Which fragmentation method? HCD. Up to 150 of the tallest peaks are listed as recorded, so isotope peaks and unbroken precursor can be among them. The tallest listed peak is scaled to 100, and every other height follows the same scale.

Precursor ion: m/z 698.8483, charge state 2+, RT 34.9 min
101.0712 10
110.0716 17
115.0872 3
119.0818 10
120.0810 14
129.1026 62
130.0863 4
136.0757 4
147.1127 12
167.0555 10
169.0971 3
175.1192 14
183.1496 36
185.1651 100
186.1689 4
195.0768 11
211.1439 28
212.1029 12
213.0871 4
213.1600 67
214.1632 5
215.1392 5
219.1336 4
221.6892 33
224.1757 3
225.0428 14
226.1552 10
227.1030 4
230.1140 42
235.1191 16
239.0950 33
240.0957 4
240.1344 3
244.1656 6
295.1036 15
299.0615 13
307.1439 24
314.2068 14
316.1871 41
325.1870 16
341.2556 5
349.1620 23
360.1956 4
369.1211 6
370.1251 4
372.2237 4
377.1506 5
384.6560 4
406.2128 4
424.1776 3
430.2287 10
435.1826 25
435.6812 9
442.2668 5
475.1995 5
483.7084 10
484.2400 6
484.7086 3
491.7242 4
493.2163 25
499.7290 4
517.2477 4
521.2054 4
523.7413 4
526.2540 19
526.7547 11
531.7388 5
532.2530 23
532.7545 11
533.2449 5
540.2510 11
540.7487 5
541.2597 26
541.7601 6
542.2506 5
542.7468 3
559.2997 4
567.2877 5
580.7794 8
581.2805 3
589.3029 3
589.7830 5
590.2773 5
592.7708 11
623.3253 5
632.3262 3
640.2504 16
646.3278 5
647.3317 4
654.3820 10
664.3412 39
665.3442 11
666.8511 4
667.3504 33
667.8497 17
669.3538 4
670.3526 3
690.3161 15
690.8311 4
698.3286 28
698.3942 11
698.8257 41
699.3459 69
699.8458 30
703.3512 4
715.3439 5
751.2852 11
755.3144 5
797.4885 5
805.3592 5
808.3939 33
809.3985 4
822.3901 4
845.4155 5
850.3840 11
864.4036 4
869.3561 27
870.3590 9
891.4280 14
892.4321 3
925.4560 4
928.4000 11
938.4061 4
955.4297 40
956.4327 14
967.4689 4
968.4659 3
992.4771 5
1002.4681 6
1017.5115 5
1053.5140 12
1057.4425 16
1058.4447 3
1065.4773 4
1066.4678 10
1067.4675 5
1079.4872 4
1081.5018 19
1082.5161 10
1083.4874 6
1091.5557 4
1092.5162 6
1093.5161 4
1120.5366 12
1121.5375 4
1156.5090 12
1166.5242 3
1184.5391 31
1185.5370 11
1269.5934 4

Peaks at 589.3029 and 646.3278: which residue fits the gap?
Spacing 57.0249 -> glycine (G), residue mass 57.0215.

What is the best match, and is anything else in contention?
VLTQM(+15.99)GSPHNPIS (99%)

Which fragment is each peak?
{"219.1336": "y2", "316.1871": "y3", "430.2287": "y4", "567.2877": "y5", "664.3412": "y6", "808.3939": "y8", "955.4297": "y9", "1083.4874": "y10", "542.2506": "y10++", "1184.5391": "y11", "592.7708": "y11++", "213.1600": "b2", "314.2068": "b3", "442.2668": "b4", "589.3029": "b5", "646.3278": "b6", "967.4689": "b9", "484.2400": "b9++", "1081.5018": "b10", "541.2597": "b10++", "589.7830": "b11++", "891.4280": "y9-CH4SO", "938.4061": "y9-NH3", "1065.4773": "y10-H2O", "1066.4678": "y10-NH3", "533.2449": "y10-H2O++", "1120.5366": "y11-CH4SO", "1166.5242": "y11-H2O", "669.3538": "b7-CH4SO", "715.3439": "b7-H2O", "1017.5115": "b10-CH4SO", "532.2530": "b10-H2O++", "580.7794": "b11-H2O++", "185.1651": "a2", "1053.5140": "a10", "666.8511": "parent-CH4SO++", "325.1870": "internal-NPI", "349.1620": "internal-PHN", "377.1506": "internal-TQM(+15.99)", "559.2997": "internal-PHNPI", "101.0712": "imm. Q", "110.0716": "imm. H", "186.1689": "a2 13C", "214.1632": "b2 13C", "532.7545": "b10-H2O++ 13C", "541.7601": "b10++ 13C", "581.2805": "b11-H2O++ 13C", "647.3317": "b6 13C", "665.3442": "y6 13C", "670.3526": "b7-CH4SO 13C", "809.3985": "y8 13C", "892.4321": "y9-CH4SO 13C", "956.4327": "y9 13C", "968.4659": "b9 13C", "1067.4675": "y10-NH3 13C", "1121.5375": "y11-CH4SO 13C", "1185.5370": "y11 13C"}